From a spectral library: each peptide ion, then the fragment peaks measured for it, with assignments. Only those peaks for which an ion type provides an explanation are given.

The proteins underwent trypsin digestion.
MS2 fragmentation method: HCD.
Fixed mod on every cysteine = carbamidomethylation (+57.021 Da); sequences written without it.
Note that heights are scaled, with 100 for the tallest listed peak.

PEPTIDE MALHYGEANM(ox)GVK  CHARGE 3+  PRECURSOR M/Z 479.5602
[147.112,53%] "y1"
[175.089,44%] "a2"
[203.084,9%] "b2"
[303.204,13%] "y3"
[386.239,13%] "y4-CH4SO"
[450.239,11%] "y4"
[500.282,13%] "y5-CH4SO"
[529.256,60%] "y10-CH4SO(2+)"
[561.253,82%] "y10(2+)"
[564.280,14%] "y5"
[571.319,33%] "y6-CH4SO"
[635.319,32%] "y6"
[700.365,28%] "y7-CH4SO"
[757.381,73%] "y8-CH4SO"
[821.380,65%] "y8"
[920.443,100%] "y9-CH4SO"
[967.429,24%] "y9-NH3"
[984.449,72%] "y9"
Confidence in the match: 99%

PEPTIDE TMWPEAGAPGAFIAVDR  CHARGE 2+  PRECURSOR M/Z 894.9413
[159.092,57%] "immonium W"
[175.119,11%] "y1"
[199.108,9%] "PE-CO internal"
[205.100,12%] "a2"
[226.118,3%] "GAP internal"
[227.102,19%] "PE internal"
[233.095,9%] "b2"
[290.145,2%] "y2"
[298.139,15%] "PEA internal"
[329.147,1%] "EAGA internal"
[355.162,5%] "PEAG internal"
[373.188,4%] "PGAF internal"
[389.213,1%] "y3"
[413.181,5%] "WPE internal"
[419.175,5%] "b3"
[426.198,14%] "PEAGA internal"
[460.249,5%] "y4"
[473.262,6%] "y9(2+)"
[486.273,3%] "PGAFI internal"
[516.225,2%] "b4"
[557.310,1%] "PGAFIA internal"
[573.337,3%] "y5"
[677.350,2%] "y14-NH3(2+)"
[685.856,15%] "y14(2+)"
[720.402,5%] "y6"
[778.901,8%] "y15(2+)"
[791.442,3%] "y7"
[848.462,4%] "y8"
[928.479,1%] "y9-NH3"
[945.514,100%] "y9"
[1016.556,12%] "y10"
[1073.573,38%] "y11"
[1144.611,32%] "y12"
[1255.649,1%] "y13-H2O"
[1273.652,14%] "y13"
[1370.707,70%] "y14"
[1556.779,2%] "y15"
Confidence in the match: 99%

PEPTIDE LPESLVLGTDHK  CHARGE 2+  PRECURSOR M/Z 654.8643
[147.112,28%] "y1"
[159.076,12%] "GT internal"
[183.149,40%] "a2"
[199.107,37%] "PE-CO internal"
[211.143,30%] "b2"
[227.102,72%] "PE internal"
[266.160,33%] "y2-H2O"
[274.102,17%] "GTD internal"
[284.170,100%] "y2"
[314.134,45%] "PES internal"
[340.188,14%] "b3"
[409.209,42%] "b4-H2O"
[427.217,64%] "b4"
[557.265,90%] "y5"
[589.313,30%] "y11-H2O(2+)"
[598.317,81%] "y11(2+)"
[611.372,17%] "a6"
[639.374,41%] "b6"
[652.339,18%] "y6-H2O"
[670.351,85%] "y6"
[769.423,84%] "y7"
[882.499,13%] "y8"
[883.508,14%] "y8 isotope"
[951.529,17%] "y9-H2O"
[952.505,14%] "y9-NH3"
[969.534,92%] "y9"
[1081.544,34%] "y10-NH3"
[1098.579,59%] "y10"
[1195.624,15%] "y11"
Confidence in the match: 99%

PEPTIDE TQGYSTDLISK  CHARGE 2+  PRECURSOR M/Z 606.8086
[147.112,22%] "y1"
[186.087,5%] "QG internal"
[201.122,6%] "IS internal"
[202.119,5%] "a2"
[212.102,9%] "b2-H2O"
[213.086,7%] "b2-NH3"
[216.133,6%] "y2-H2O"
[229.118,6%] "DL internal"
[230.113,79%] "b2"
[234.144,47%] "y2"
[287.134,8%] "b3"
[347.228,21%] "y3"
[417.199,8%] "STDL internal"
[460.310,11%] "y4"
[547.283,8%] "y10-H2O(2+)"
[676.385,9%] "y6"
[763.411,39%] "y7"
[926.482,10%] "y8"
[983.500,100%] "y9"
[1094.538,9%] "y10-NH3"
Confidence in the match: 99%

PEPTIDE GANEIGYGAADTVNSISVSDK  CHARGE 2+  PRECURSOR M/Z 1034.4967
[147.113,6%] "y1"
[226.082,10%] "b3-NH3"
[243.109,11%] "b3"
[244.092,36%] "NE internal"
[315.132,6%] "ANE internal"
[344.156,12%] "a4"
[349.172,32%] "y3"
[355.123,10%] "b4-NH3"
[372.151,76%] "b4"
[448.242,8%] "y4"
[457.242,20%] "a5"
[468.211,11%] "b5-NH3"
[485.238,9%] "b5"
[535.273,62%] "y5"
[735.391,23%] "y7"
[815.370,8%] "b9-H2O"
[849.432,40%] "y8"
[1049.544,28%] "y10"
[1164.566,23%] "y11"
[1235.610,39%] "y12"
[1306.643,22%] "y13"
[1363.662,73%] "y14"
[1526.749,20%] "y15"
[1583.751,100%] "y16"
[1696.831,9%] "y17"
Confidence in the match: 99%